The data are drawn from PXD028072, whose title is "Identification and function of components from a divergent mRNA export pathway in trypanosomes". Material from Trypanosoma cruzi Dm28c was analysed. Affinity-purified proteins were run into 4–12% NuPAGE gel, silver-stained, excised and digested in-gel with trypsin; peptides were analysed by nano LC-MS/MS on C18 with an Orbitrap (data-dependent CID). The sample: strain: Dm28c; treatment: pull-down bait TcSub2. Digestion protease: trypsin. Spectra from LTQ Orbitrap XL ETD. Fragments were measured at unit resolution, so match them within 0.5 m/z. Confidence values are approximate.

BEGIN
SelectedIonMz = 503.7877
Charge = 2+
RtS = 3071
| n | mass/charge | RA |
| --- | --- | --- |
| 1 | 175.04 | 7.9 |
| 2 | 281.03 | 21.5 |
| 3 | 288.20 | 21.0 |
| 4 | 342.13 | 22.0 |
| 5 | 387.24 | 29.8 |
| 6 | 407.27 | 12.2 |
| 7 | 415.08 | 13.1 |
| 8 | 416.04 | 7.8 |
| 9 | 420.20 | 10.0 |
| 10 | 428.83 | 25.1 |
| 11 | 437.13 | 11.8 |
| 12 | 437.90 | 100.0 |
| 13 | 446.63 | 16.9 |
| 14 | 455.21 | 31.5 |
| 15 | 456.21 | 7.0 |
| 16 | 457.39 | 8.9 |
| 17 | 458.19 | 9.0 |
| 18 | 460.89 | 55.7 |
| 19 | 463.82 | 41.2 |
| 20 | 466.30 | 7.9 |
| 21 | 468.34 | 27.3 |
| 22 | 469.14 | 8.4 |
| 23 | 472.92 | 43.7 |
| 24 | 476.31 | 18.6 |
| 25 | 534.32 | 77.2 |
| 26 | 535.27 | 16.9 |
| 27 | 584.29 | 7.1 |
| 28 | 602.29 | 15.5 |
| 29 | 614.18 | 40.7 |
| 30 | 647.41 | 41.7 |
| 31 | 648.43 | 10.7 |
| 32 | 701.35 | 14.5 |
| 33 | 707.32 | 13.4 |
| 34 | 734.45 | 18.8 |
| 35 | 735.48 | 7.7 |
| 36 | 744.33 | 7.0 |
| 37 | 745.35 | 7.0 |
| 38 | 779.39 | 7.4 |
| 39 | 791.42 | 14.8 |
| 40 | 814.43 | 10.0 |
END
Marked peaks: [(175.04, "y1"), (288.20, "y2"), (342.13, "b5-H2O"), (387.24, "y3"), (437.90, "y8-H2O^2"), (455.21, "b6-H2O"), (466.30, "y9-H2O^2"), (534.32, "y4"), (535.27, "y4 M+1"), (602.29, "b7-H2O"), (647.41, "y5"), (648.43, "y5 M+1"), (701.35, "b8-H2O"), (734.45, "y6"), (735.48, "y6 M+1"), (791.42, "y7"), (814.43, "b9-H2O")]
Match: GGTGSLFVLR
Match confidence: 0.99
Modifications: none
Elemental formula: C45H75N13O13
Monoisotopic mass: 1005.5607 Da
Error: +0.1 ppm
Cleavages seen: 7 of 9
From protein: Cleavage and polyadenylation specificity factor (TCDM_04462, V5BGQ0)
Protein positions: 572-581